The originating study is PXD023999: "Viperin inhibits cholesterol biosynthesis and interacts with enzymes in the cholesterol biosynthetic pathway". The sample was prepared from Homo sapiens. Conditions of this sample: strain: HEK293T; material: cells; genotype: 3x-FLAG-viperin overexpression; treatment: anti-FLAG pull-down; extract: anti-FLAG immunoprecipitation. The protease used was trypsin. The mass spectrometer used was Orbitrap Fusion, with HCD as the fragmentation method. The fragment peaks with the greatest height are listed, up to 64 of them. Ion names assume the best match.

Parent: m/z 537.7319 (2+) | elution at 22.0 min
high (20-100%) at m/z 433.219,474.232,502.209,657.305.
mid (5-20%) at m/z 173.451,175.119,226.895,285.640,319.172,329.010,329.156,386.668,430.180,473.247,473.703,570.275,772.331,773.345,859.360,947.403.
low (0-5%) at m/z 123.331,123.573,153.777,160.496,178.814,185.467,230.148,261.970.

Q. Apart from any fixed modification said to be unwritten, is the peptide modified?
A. No reportable modification.

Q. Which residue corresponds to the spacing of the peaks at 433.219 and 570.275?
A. Delta = 137.056; match: histidine (H) (residue mass 137.059).

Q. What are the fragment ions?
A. {"y1 +R": 175.119, "y3 +SG": 319.172, "y4 +N": 433.219, "y5 +H": 570.275, "y5^2+": 285.640, "y6 +S": 657.305, "y6^2+": 329.156, "y7 +D": 772.331, "y7^2+": 386.668, "y8 +S": 859.360, "y8^2+": 430.180, "y9^2+ +S": 473.703, "y10^2+ +G": 502.209}

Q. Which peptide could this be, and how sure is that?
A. AGSSDSHNSGR (prob. 0.99)

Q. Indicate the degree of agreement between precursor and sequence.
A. We calculate m/z 537.7316, so the error is +0.6 ppm.

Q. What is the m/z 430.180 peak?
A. The m/z 430.180 peak is y8^2+, meaning the last 8 residues (SDSHNSGR), charge 2+.

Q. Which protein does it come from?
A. Trinucleotide repeat-containing gene 6B protein (TNRC6B, Q9UPQ9), residues 580 to 590.